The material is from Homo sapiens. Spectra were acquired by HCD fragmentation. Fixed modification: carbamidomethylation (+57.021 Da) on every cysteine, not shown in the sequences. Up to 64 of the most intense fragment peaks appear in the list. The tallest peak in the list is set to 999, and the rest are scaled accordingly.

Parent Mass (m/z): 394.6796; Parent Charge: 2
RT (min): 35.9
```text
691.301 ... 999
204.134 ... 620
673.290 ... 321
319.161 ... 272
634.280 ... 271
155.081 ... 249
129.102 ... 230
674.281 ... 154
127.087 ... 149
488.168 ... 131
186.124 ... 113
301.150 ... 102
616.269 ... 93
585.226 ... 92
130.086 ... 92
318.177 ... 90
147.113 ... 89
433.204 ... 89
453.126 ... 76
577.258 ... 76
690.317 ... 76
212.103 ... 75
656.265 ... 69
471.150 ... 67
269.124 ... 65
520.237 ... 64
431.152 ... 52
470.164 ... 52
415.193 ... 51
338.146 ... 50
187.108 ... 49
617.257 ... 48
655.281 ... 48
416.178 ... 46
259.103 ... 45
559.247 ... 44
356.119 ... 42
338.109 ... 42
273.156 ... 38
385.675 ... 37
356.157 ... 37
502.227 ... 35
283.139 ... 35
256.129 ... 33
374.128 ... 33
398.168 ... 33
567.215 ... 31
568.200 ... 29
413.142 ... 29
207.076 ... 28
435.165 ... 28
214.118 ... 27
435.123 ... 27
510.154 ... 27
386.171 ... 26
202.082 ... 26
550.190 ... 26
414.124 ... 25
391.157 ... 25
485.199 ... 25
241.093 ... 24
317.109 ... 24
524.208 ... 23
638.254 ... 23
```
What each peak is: y1 +K at 147.113 | y2 +G at 204.134 | y3 +N[Deamidated] at 319.161 | y4 +N at 433.204 | y5 +S at 520.237 | y6 +G at 577.258 | y7 +G at 634.280 | y8 +G at 691.301 | b2 +PG at 155.081 | b3 +G at 212.103 | b4 +G at 269.124 | b5 +S at 356.157 | b7 +NN[Deamidated] at 585.226 | y1-H2O at 129.102 | y1-NH3 at 130.086 | y2-H2O at 186.124 | y2-NH3 at 187.108 | y3-H2O at 301.150 | y4-H2O at 415.193 | y4-NH3 at 416.178 | y5-H2O at 502.227 | y6-H2O at 559.247 | y7-H2O at 616.269 | y7-NH3 at 617.257 | y8-H2O at 673.290 | y8-NH3 at 674.281 | b5-H2O at 338.146 | b7-H2O at 567.215 | b7-NH3 at 568.200 | a2 at 127.087 | precursor-H2O++ at 385.675 | precursor-NH3++ at 386.171 | SN internal at 202.082 | GSN-H2O internal at 241.093 | GSN internal at 259.103 | SNN[Deamidated] internal at 317.109 | GSNN[Deamidated] internal at 374.128
Top hit: PGGGSNN[Deamidated]GK
Certainty: firm
Mods: deamidation on N7
Elemental formula: C30H49N11O14
Mass error: -1.8 ppm
Cleavages seen: 8 of 8
Protein: PDZ and LIM domain protein 7 (PDLIM7, Q9NR12)
Species: Homo sapiens
Order not shown by the fragments: none